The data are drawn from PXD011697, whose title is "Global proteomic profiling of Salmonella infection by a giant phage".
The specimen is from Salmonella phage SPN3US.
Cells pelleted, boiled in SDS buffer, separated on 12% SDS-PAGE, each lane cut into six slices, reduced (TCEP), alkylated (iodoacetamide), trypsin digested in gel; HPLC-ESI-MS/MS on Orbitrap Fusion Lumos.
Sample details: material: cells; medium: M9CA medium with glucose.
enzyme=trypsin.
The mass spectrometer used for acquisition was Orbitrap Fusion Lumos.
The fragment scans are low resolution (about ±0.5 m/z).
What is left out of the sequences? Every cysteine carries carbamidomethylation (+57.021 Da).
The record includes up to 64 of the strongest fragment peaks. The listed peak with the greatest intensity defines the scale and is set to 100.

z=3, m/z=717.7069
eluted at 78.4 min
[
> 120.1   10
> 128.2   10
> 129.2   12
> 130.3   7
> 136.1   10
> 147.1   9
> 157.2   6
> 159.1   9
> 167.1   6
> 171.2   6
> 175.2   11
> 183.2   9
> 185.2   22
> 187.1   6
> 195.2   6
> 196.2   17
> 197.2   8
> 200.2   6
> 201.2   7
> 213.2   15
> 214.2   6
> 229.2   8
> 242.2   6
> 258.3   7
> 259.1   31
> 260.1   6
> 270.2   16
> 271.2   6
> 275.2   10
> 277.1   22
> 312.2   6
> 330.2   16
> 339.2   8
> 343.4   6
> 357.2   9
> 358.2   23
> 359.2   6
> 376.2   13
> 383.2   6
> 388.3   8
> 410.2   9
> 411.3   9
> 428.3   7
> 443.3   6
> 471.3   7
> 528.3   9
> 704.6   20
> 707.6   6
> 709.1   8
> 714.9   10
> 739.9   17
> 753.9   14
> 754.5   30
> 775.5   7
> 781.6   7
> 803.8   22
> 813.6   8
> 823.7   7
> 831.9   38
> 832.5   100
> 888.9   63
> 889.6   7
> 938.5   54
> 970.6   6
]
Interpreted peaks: 888.9 y15++, 938.5 y16++, 831.9 y14++, 259.1 b2-H2O, 358.2 b3-H2O, 803.8 y13++, 277.1 b2, 704.6 y11++, 753.9 y12++, 376.2 b3, 175.2 y1, 275.2 y4++, 120.1 immonium F, 528.3 b5-H2O or b10-H2O++, 813.6 b8-H2O, 388.3 y6++, 775.5 y6, 359.2 b3-H2O isotope, 157.2 y1-H2O
Proposed sequence: EM[Oxidation]VLGVVSQNFRPEFINR 0.99
PTMs: oxidation on M2 | Elemental formula: C95H151N27O28S | Mass error: +2.1 ppm | Matched intensity: 42% | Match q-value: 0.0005 | Neutral mass: 2150.099 Da | Order taken from the database: E1-M2, S8-R12, P13-E14, F15-N17